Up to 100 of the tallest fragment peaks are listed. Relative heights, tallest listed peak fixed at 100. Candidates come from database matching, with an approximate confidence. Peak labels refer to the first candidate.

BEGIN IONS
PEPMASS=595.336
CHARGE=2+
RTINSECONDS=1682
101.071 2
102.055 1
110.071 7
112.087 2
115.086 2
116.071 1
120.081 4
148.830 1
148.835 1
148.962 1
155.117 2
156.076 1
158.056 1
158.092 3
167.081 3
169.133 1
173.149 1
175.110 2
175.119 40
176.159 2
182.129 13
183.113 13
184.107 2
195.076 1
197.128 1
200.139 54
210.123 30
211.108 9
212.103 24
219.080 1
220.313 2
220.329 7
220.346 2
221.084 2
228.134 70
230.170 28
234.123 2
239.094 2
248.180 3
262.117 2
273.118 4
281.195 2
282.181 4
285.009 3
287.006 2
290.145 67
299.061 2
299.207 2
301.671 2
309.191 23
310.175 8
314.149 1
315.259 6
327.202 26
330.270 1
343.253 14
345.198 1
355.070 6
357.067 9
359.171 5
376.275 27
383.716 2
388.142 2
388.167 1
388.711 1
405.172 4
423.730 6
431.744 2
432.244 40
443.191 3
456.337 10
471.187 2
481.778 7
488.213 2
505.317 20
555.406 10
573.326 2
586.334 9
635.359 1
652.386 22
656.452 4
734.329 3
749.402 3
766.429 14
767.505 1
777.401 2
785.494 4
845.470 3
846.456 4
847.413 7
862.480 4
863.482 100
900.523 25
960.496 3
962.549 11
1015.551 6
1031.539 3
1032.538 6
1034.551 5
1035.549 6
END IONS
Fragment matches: 175.119 y1; 290.145 y2; 405.172 y3; 734.329 y6; 847.413 y7; 343.253 b1; 456.337 b2; 555.406 b3; 656.452 b4; 785.494 b5; 900.523 b6; 1015.551 b7; 158.092 y1-NH3; 273.118 y2-NH3; 388.142 y3-NH3; 315.259 a1; 586.334 precursor-H2O++; 102.055 imm(E); 112.087 imm(R-NH3); 230.170 cleaved tag
Top candidate: (tmt)-ILVTEDDR, 99%
Mods: a TMT 6/10/11-plex tag on the N-terminus
Calculated mass: 1188.6553 Da
Explained intensity: 27%
Bonds covered: 7 of 7
Order not fixed by the main ion series: none

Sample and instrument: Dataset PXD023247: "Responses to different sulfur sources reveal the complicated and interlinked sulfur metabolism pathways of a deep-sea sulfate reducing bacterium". The sample analysed here came from Oceanidesulfovibrio marinus. Enzyme: trypsin. Measured on Q Exactive Plus (HCD).